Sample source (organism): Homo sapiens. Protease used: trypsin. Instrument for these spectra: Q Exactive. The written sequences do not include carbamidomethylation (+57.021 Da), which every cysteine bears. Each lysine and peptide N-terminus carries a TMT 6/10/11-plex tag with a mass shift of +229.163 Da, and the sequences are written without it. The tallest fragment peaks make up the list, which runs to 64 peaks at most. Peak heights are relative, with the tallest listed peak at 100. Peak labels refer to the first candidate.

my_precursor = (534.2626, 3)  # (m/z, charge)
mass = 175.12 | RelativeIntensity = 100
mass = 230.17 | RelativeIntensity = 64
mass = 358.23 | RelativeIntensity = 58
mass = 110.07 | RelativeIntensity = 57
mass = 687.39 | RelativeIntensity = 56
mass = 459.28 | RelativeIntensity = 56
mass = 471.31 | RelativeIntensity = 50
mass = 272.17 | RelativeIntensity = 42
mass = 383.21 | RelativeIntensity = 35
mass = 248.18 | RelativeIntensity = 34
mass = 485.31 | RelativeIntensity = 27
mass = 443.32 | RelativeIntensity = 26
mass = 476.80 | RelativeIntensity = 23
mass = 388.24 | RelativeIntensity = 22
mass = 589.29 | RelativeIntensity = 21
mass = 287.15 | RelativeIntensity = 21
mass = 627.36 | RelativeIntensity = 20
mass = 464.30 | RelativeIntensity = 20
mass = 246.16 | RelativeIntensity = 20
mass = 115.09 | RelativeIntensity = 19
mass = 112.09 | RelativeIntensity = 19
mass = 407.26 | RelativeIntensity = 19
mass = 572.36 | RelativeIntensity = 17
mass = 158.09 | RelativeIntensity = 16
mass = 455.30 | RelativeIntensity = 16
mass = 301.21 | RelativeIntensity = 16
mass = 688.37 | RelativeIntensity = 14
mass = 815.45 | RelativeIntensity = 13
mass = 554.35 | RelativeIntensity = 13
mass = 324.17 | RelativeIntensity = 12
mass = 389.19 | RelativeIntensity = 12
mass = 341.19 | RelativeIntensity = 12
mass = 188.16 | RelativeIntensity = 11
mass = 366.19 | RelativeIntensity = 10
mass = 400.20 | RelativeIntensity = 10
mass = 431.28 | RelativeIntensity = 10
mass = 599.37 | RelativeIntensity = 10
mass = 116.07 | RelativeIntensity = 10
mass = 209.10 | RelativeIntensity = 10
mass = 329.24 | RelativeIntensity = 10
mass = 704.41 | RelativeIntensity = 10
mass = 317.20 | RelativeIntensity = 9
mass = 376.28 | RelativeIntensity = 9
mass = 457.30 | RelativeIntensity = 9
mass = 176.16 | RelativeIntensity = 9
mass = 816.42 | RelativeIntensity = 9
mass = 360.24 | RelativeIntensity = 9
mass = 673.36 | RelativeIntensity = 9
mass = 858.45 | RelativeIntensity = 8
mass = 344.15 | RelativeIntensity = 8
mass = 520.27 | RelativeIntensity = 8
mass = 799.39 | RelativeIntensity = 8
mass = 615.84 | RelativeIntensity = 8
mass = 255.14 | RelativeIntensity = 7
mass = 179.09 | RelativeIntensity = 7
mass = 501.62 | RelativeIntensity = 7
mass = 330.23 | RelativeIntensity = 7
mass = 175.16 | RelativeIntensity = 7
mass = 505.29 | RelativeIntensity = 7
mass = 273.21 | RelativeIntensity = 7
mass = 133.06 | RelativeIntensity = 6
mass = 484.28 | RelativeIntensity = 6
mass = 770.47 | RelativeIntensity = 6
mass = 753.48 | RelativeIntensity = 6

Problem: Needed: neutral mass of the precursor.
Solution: 1599.766 Da. Working: subtract the proton mass 1.00728 from the m/z, then multiply by 3.

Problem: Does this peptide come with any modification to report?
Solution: Yes. Mods: phosphorylation on S8.

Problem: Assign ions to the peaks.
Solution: 175.12 [y1], 230.17 [whole tag], 358.23 [b2], 110.07 [imm(H)], 687.39 [b5], 471.31 [b3], 383.21 [y3], 443.32 [a3], 589.29 [y5-H3PO4], 246.16 [y2], 112.09 [imm(R-NH3)], 572.36 [b4], 158.09 [y1-NH3], 301.21 [b1], 688.37 [y6-H3PO4], 815.45 [b6], 554.35 [b4-H2O], 366.19 [y3-NH3], 209.10 [internal-HA], 816.42 [y7-H3PO4], 520.27 [y4], 330.23 [a2], 273.21 [a1]

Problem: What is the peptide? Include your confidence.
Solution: AGLTDQVS(ph)HHAR (confidence 0.99)

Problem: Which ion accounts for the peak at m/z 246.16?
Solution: The ion at m/z 246.16 is y2, corresponding to the last 2 residues (AR), charge 1+.

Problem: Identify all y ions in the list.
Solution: y1, y2, y3 and y4.

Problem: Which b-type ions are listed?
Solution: b1, b2, b3, b4, b5 and b6.

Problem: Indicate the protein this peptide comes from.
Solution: Atlastin-2 (ATL2, Q8NHH9), residues 568 to 579.